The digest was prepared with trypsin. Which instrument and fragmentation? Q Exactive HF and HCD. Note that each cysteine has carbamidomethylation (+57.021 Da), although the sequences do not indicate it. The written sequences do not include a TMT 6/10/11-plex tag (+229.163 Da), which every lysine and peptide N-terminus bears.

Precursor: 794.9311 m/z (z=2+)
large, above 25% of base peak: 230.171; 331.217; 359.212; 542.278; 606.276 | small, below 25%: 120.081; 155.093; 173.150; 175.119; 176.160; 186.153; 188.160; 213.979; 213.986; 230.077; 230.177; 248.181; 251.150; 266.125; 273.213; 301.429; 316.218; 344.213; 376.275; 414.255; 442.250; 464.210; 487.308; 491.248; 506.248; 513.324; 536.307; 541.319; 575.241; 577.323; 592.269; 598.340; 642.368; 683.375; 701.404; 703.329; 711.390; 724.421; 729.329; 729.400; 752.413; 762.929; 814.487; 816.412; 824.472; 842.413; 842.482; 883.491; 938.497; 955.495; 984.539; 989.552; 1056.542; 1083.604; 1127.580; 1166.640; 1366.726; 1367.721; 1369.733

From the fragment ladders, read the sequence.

The neutral mass calculated from the precursor m/z 794.9311 and charge 2+ is 1587.848 Da.

Starting from water plus a proton (19.018), the y series reads from the C-terminus:
y1 376.275: +357.257 = K(+229.16)
y2 536.307: +160.032 = C(+57.02)
y3 683.375: +147.068 = F
y5 883.491: +200.116 = a gap that fits L/I + S, or T + V (order open)
y6 984.539: +101.048 = T
y7 1083.604: +99.065 = V
From: last y ion; to: whole peptide (MH+); difference: 505.25 = a gap that fits E + M(+15.99), after taking off the terminal +229.16 (order open)

b-ion ladder, read starting at the N-terminus, from a single proton (1.007):
b1 359.212: +358.205 = E with the terminal +229.16
b2 506.248: +147.036 = M(+15.99)

Combined: EM[+15.9949]VT[200.116 Da]FCK. These steps give only the mass of each gap.

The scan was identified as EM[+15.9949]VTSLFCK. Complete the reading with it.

SL weighs 200.116, for the gap of 200.116.
Total: 1587.841 Da calculated, 1587.848 Da from the precursor.

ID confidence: 0.99
Ion assignments: 120.08 (Imm-F), 230.17 (intact tag), 331.22 (a1), 359.21 (b1), 376.28 (y1), 442.25 (y5++), 506.25 (b2), 536.31 (y2), 541.32 (b3-CH4SO), 577.32 (a3), 642.37 (b4-CH4SO), 683.38 (y3), 729.40 (b5-CH4SO), 762.93 (p-CH4SO++), 842.48 (b6-CH4SO), 883.49 (y5), 984.54 (y6), 989.55 (b7-CH4SO), 1083.60 (y7), 1166.64 (y8-CH4SO)